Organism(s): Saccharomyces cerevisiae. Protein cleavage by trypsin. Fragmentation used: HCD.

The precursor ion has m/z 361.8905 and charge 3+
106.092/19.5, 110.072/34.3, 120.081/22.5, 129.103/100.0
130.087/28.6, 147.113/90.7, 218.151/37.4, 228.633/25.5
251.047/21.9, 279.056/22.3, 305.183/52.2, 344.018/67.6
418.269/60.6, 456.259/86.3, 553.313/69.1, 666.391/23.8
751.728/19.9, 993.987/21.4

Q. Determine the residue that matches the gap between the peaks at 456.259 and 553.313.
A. With a residue mass of 97.053, proline (P) matches the gap of 97.054.

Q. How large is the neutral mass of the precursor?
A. From (m/z − 1.00728) × 3 we get 1082.650 Da.

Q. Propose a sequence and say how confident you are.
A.
- LRADPIISAK, confident

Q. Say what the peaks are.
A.
* 147.113 = y1
* 218.151 = y2
* 305.183 = y3
* 418.269 = y4
* 456.259 = b4
* 228.633 = b4²⁺
* 553.313 = b5
* 666.391 = b6
* 129.103 = y1-H2O
* 130.087 = y1-NH3

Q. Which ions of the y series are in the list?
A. y1, y2, y3 and y4.